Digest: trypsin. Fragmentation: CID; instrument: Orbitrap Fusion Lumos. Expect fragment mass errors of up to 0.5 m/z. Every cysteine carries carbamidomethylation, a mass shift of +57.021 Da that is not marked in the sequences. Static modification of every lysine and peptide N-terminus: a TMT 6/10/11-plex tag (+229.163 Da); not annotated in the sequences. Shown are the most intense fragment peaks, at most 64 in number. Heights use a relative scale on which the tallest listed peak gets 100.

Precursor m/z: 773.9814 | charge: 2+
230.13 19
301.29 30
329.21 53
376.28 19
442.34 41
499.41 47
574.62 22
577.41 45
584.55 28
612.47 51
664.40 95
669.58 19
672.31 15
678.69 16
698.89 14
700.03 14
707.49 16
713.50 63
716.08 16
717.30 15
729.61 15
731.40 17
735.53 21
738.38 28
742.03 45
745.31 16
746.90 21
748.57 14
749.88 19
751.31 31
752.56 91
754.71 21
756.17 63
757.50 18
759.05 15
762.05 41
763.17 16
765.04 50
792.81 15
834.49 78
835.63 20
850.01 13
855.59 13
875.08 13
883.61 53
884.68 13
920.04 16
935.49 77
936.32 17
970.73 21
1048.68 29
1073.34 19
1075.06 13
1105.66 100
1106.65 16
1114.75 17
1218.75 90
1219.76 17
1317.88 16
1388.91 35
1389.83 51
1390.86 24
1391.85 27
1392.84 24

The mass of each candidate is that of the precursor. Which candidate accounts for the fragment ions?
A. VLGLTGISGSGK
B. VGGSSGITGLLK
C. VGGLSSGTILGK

It is A, VLGLTGISGSGK. Matched b and y ion counts: 16 for A, 3 for B and 4 for C.

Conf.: almost certain, 99%
Fragment matches: 301.29 [a1]; 329.21 [b1]; 376.28 [y1]; 442.34 [b2]; 499.41 [b3]; 577.41 [y4]; 584.55 [a4]; 612.47 [b4]; 664.40 [y5]; 713.50 [b5]; 752.56 [b6-H2O]; 765.04 [parent-H2O^2+]; 834.49 [y7]; 835.63 [y7 13C]; 855.59 [a7]; 883.61 [b7]; 884.68 [b7 13C]; 935.49 [y8]; 936.32 [y8 13C]; 970.73 [b8]; 1048.68 [y9]; 1105.66 [y10]; 1106.65 [y10 13C]; 1114.75 [b10]; 1218.75 [y11]; 1219.76 [y11 13C]